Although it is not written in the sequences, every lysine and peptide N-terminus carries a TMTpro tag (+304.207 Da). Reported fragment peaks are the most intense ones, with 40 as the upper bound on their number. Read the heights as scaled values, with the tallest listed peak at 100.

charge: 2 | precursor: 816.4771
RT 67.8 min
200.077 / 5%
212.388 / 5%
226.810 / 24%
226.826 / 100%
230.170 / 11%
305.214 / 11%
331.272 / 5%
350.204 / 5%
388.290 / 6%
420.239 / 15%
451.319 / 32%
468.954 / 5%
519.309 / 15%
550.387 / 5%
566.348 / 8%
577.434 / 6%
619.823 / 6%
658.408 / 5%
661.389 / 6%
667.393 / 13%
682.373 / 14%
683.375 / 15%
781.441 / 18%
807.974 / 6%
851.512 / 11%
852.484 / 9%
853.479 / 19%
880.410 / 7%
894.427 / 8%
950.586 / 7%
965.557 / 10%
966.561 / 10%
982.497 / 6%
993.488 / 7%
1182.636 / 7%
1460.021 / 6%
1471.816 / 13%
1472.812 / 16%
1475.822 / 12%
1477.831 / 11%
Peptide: DVYVAITDK
Reliability: 99%
Mods: only the fixed ones; Chemical formula: C62[13C]14H124N12[15N]4O22; Calculated mass: 1630.9427 Da; Error: -1.9 ppm; Source protein: Transcriptional regulator (Bd1163, Q6MNS4); Protein positions: 76-84; Taxon: Bdellovibrio bacteriovorus; Order taken from the database: none
Peak assignments:
305.214 → whole tag
420.239 → b1
451.319 → y1
519.309 → b2
566.348 → y2
667.393 → y3
682.373 → b3
781.441 → b4
807.974 → parent-NH3²⁺
851.512 → y5
852.484 → b5
950.586 → y6
965.557 → b6
966.561 → b6 M+1

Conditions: Sample from Bdellovibrio bacteriovorus HD100. Conditions of this sample: strain: HD100 and K-12 MG1655; material: cell pellet; genotype: wild type; medium: Ca/HEPES buffer. Peptides were produced with trypsin as the protease. Data were collected on Orbitrap Fusion Lumos.